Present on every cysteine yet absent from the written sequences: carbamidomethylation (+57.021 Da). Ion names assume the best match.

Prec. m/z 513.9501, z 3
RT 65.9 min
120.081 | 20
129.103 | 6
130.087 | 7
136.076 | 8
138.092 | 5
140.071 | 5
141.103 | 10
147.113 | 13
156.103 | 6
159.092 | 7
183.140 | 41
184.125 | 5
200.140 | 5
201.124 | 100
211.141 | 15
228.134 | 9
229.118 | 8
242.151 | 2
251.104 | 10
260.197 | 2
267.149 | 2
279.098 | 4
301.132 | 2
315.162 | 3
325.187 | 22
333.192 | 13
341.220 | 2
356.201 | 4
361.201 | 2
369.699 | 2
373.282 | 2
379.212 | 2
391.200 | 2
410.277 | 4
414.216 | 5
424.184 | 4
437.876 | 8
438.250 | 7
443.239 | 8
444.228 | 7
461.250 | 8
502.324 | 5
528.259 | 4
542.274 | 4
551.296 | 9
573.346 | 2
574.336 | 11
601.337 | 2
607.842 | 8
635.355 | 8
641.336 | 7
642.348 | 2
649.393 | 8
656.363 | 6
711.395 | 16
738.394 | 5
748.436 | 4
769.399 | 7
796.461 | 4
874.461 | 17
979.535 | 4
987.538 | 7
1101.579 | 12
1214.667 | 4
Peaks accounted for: y1-H2O at 129.103; y1-NH3 at 130.087; imm(Y) at 136.076; y1 at 147.113; imm(W) at 159.092; int LN-CO at 200.140; a2 at 201.124; int LN at 228.134; b2 at 229.118; int IQ at 242.151; int YH at 301.132; int PLN at 325.187; y2 at 333.192; int LNL at 341.220; y5 2+ at 356.201; int HIQ at 379.212; int NLY at 391.200; int LYH at 414.216; y3-H2O at 443.239; y3-NH3 at 444.228; y3 at 461.250; int NLYH at 528.259; int YHIQ at 542.274; y8 2+ at 551.296; y4 at 574.336; int PLNLY at 601.337; y9 2+ at 607.842; y10 2+ at 656.363; y5 at 711.395; int PLNLYH at 738.394; y6 at 874.461; y7 at 987.538; y8 at 1101.579; y9 at 1214.667
Candidate sequences:
  DLPLNLYHIQWK	99%
Mass error: +2.5 ppm
Share of listed intensity explained: 62%
Bond coverage: 10 of 11
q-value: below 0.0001
Order taken from the database: D1-L2

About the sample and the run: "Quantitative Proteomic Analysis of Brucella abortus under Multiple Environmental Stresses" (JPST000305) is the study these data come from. Sample organism: Brucella abortus. Sample conditions: strain: 104-M; material: cells. Digestion of the proteins employed trypsin. Data acquired on Q Exactive.